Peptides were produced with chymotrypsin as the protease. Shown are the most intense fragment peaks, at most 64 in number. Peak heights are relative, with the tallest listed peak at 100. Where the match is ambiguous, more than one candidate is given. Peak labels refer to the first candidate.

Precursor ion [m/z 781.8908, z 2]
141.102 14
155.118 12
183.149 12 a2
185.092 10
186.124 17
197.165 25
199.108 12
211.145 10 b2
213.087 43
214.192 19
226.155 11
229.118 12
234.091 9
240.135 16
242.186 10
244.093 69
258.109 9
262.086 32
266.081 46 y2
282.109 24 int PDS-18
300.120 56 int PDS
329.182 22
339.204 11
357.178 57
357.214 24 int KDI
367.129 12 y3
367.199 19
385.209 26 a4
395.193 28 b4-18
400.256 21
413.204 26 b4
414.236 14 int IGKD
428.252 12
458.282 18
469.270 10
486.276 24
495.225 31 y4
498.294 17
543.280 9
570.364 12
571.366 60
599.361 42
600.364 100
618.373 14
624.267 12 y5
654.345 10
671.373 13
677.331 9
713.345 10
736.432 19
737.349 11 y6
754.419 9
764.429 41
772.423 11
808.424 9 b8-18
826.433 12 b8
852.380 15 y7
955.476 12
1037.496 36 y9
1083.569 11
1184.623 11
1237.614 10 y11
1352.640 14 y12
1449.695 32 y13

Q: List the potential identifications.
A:
1. IPDSIGKDIEKTC[+57.0215]S | 0.99

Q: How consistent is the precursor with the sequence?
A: The calculated m/z is 781.8902, so the error is +0.8 ppm.

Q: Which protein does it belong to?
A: Small ribosomal subunit protein eS1 (rps-3A, P48154), residues 187 to 200.